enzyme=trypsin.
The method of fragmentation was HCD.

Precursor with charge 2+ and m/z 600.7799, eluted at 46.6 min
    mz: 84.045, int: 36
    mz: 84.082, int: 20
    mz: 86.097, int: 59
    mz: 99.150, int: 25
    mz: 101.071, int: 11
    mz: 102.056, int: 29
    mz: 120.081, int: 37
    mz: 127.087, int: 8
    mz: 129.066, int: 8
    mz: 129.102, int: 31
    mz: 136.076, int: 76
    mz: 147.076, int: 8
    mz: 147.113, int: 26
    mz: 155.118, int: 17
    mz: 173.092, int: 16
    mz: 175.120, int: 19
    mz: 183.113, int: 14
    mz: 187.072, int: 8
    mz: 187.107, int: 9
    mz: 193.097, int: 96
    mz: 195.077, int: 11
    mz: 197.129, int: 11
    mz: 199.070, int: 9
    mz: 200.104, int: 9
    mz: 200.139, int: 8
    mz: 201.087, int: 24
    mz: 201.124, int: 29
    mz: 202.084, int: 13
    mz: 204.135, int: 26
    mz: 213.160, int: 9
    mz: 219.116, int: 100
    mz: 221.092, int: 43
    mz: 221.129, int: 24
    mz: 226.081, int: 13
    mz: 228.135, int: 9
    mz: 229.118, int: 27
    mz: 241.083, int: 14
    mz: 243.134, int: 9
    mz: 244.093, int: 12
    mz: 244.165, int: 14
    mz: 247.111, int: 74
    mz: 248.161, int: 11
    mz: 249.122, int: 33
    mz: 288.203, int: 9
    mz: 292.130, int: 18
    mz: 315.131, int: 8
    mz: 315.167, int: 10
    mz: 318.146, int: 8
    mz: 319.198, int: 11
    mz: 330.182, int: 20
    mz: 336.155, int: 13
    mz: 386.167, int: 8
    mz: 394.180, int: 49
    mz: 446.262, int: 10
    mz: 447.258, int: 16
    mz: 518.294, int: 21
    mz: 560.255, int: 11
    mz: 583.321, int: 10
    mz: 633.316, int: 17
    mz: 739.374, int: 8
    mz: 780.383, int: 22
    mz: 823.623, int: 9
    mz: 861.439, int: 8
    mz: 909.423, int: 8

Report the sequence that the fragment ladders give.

Taking the precursor at m/z 600.7799 with its charge of 2+, we get a neutral mass of 1199.545 Da.

Reading from the C-terminal end, the y series starts at water plus a proton (19.018):
y1 147.113: +128.095 = K
y2 248.161: +101.048 = T
y3 319.198: +71.037 = A
y? 447.258: +128.060 = possibly Q, or A + G (order not shown)
y? 518.294: +71.036 = A
y? 633.316: +115.022 = D
y? 780.383: +147.067 = F
y? 909.423: +129.040 = E
From: last y ion; to: whole peptide (MH+); difference: 291.13 = possibly Q + Y (order not shown)

b series, reading in from the N-terminus, initial value a proton (1.007):
b2 221.092: +220.085 = possibly G + Y (order not shown)
b3 292.130: +71.038 = A

Partial sequence: {220.085}AEFDA{128.060}ATK.

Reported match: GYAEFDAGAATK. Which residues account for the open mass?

- GY: calculated 220.085, observed 220.085
- GA: calculated 128.059, observed 128.060
Its calculated mass is 1199.546 Da, and the precursor gives 1199.545.

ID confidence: 99%
Annotated peaks:
m/z 84.045: E-H2O immonium
m/z 84.082: K-NH3 immonium
m/z 102.056: E immonium
m/z 120.081: F immonium
m/z 129.102: y1-H2O
m/z 136.076: Y immonium
m/z 147.113: y1
m/z 193.097: a2
m/z 200.104: int AGA
m/z 221.092: b2
m/z 244.093: int DAG
m/z 248.161: y2
m/z 292.130: b3
m/z 315.131: int DAGA
m/z 319.198: y3
m/z 447.258: y5
m/z 518.294: y6
m/z 633.316: y7
m/z 780.383: y8
m/z 909.423: y9